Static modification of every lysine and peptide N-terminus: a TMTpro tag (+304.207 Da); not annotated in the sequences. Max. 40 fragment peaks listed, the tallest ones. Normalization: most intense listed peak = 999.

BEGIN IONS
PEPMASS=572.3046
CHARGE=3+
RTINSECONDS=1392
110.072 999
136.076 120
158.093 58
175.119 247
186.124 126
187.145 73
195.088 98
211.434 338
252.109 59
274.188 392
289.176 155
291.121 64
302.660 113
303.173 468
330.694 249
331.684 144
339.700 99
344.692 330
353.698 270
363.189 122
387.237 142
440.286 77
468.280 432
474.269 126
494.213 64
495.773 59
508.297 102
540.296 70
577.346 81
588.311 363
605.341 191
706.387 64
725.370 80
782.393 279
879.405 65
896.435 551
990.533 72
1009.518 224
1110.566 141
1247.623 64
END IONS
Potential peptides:
1. YHTINGHNAEVR - 0.99
Mods: only the fixed ones | Calculated monoisotopic mass: 1713.8872 Da | Intensity explained: 78% | Cleavages seen: 10 of 11 | Protein's organism: Mus musculus | Order taken from the database: A9-E10
Peaks accounted for: 110.072: imm(H) | 136.076: imm(Y) | 158.093: y1-NH3 | 175.119: y1 | 195.088: int(GH) | 252.109: int(HN) | 274.188: y2 | 303.173: b2++ | 344.692: b3-H2O++ | 353.698: b3++ | 363.189: y6++ | 440.286: a1 | 468.280: b1 | 474.269: y4 | 495.773: b6++ | 577.346: a2 | 588.311: y5 | 605.341: b2 | 706.387: b3 | 725.370: y6 | 782.393: y7 | 879.405: y8-NH3 | 896.435: y8 | 990.533: b6 | 1009.518: y9 | 1110.566: y10 | 1247.623: y11

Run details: Source species: Mus musculus. The sample: material: whole brain. Proteins were cut into peptides with trypsin. Run on Q Exactive HF-X, fragmented with HCD.